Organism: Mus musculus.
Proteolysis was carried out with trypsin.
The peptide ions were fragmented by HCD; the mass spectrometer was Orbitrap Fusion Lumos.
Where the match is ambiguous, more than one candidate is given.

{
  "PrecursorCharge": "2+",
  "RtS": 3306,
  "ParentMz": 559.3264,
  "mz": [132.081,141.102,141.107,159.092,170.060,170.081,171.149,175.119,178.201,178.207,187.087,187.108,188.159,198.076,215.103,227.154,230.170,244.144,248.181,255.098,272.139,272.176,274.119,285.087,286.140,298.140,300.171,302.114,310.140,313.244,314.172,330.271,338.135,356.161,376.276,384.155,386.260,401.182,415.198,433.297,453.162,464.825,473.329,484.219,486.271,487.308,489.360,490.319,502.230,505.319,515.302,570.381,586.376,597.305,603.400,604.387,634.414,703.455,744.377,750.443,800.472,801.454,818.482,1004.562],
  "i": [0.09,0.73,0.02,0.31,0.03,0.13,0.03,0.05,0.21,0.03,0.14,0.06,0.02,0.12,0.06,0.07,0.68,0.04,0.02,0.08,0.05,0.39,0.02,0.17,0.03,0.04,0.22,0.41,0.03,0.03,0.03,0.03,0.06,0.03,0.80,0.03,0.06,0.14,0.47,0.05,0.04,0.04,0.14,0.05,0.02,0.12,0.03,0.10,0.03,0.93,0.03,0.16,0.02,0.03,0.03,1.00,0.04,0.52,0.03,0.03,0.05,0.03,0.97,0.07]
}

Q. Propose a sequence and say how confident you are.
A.
  IWDVVEK(tmt)	confident

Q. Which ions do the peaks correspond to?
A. {"y1": 376.276, "y2": 505.319, "y3": 604.387, "y4": 703.455, "y5": 818.482, "y6": 1004.562, "b2": 300.171, "b3": 415.198, "y2-H2O": 487.308, "y3-H2O": 586.376, "y5-H2O": 800.472, "y5-NH3": 801.454, "a2": 272.176, "int(DV-CO)": 187.108, "int(DV)": 215.103, "int(WD-CO)": 274.119, "int(WD)": 302.114, "int(DVV)": 314.172, "int(WDV)": 401.182, "imm(W)": 159.092, "cleaved tag": 230.170}

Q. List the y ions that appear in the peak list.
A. y1, y2, y3, y4, y5 and y6.

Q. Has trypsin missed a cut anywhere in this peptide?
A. It has none.

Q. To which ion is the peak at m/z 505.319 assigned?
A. The ion y2 gives the peak at m/z 505.319; it corresponds to the last 2 residues (EK), charge 1+.